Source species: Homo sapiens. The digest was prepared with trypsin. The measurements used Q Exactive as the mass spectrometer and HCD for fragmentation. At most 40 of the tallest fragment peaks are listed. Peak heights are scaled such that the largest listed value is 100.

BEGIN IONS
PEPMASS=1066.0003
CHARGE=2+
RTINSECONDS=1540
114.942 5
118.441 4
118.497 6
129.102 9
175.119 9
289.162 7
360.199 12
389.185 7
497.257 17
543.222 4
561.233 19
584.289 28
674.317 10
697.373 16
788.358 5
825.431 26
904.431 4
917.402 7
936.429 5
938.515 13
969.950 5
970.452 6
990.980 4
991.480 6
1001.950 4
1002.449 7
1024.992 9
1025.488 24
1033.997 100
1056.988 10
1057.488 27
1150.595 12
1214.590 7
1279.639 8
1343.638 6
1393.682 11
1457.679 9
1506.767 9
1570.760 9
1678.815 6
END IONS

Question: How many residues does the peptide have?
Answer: It has 18 residues.

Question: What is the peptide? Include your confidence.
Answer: KMEGDLNEM[Oxidation]EIQLSHANR (99%)

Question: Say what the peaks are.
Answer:
- y1, 175.119
- y2, 289.162
- y3, 360.199
- b3, 389.185
- y4, 497.257
- b5-H2O, 543.222
- b5, 561.233
- y5, 584.289
- b6, 674.317
- y6, 697.373
- b7, 788.358
- y7, 825.431
- y16-CH4SO²⁺, 904.431
- b8, 917.402
- y16²⁺, 936.429
- y8, 938.515
- y17-CH4SO²⁺, 969.950
- y17-CH4SO²⁺ M+1, 970.452
- y17²⁺, 1001.950
- y17²⁺ M+1, 1002.449
- p-CH4SO²⁺, 1033.997
- p-H2O²⁺, 1056.988
- p-NH3²⁺, 1057.488
- y10-CH4SO, 1150.595
- y10, 1214.590
- y11-CH4SO, 1279.639
- y11, 1343.638
- y12-CH4SO, 1393.682
- y12, 1457.679
- y13-CH4SO, 1506.767
- y13, 1570.760
- y15-CH4SO, 1678.815

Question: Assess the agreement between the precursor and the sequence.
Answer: Since the calculated m/z is 1065.9990, the error works out to +1.2 ppm.

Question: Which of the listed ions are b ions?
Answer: b3, b5, b6, b7 and b8.

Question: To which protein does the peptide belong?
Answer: Myosin-6 (MYH6, P13533), residues 1619 to 1636 (other genes whose proteins hold it: 1).